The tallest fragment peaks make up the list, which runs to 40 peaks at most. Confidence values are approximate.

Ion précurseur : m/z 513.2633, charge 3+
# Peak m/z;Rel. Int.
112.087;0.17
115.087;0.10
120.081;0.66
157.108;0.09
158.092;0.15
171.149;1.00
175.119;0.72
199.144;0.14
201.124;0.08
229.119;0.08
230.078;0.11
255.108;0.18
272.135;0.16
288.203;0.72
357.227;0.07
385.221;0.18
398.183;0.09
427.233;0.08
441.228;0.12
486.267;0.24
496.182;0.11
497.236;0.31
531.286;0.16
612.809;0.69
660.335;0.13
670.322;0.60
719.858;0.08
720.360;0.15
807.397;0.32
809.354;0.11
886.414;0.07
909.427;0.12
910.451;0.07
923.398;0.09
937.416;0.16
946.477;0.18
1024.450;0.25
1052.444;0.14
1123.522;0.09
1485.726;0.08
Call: VVDGGFRFENEIR
How sure: 0.99
Lower-ranked matches: n/a
Modified residues: none; Precursor error: -0.3 ppm; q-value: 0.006; Precursor neutral mass: 1536.768 Da; Stretches of unproven order: G4-R7, N10-E11
Assigned peaks:
112.087: imm. R-NH3
120.081: imm. F
157.108: y1-H2O
158.092: y1-NH3
171.149: a2
175.119: y1
199.144: b2
230.078: int DGG
288.203: y2
531.286: y4
612.809: y10(2+)
660.335: y5
670.322: y11(2+)
719.858: y12(2+)
807.397: y6
946.477: y7-NH3

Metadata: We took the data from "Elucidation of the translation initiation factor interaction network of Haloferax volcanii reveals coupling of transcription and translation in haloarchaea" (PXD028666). Species: Haloferax volcanii. Experimental condition: material: cytoplasmic extract, nickel affinity eluate; extract: His6-tag co-affinity isolation, tryptic digest. The proteins were cleaved with trypsin. The measurements used LTQ Orbitrap Velos as the mass spectrometer and HCD for fragmentation.